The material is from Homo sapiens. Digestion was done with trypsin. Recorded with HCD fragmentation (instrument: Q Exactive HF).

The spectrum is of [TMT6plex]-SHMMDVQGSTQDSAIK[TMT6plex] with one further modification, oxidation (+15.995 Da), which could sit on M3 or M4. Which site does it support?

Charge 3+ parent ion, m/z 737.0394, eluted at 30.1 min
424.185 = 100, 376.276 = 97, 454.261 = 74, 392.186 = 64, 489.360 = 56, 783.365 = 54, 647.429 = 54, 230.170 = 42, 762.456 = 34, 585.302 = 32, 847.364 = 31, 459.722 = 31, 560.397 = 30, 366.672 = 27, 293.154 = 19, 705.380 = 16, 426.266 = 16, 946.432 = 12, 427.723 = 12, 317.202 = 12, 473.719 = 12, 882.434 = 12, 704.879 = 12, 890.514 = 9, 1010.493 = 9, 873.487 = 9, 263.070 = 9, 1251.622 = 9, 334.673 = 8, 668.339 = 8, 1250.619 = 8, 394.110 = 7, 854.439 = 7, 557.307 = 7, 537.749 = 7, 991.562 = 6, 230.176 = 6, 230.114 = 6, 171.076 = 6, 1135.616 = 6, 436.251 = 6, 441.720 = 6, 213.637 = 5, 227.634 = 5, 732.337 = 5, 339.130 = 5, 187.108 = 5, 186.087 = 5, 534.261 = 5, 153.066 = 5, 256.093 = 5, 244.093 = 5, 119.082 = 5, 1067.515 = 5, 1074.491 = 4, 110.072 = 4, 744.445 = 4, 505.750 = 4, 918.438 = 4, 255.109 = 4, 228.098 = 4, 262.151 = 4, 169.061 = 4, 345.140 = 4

Modification site M4, peptide [TMT6plex]-SHMM[Oxidation]DVQGSTQDSAIK[TMT6plex]. M4 fits b3 2+ at 293.154 and b3 at 585.302; the alternative, M3, fails to.

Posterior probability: 0.99
Marked peaks:
110.072: imm. H
186.087: int. QG
227.634: b2 2+
230.114: int. TQ
230.170: cleaved tag
244.093: int. QD
263.070: int. M[Oxidation]D
293.154: b3 2+
317.202: b1
345.140: int. TQD
366.672: b4 2+
376.276: y1
394.110: int. MM[Oxidation]D
424.185: b5 2+
426.266: a2
436.251: b2-H2O
454.261: b2
473.719: b6 2+
489.360: y2
537.749: b7 2+
557.307: a3
560.397: y3
585.302: b3
647.429: y4
668.339: b4-CH4SO
732.337: b4
744.445: y5-H2O
762.456: y5
783.365: b5-CH4SO
847.364: b5
873.487: y6-NH3
882.434: b6-CH4SO
890.514: y6
918.438: a6
946.432: b6
991.562: y7
1010.493: b7-CH4SO
1067.515: b8-CH4SO
1074.491: b7
1135.616: y9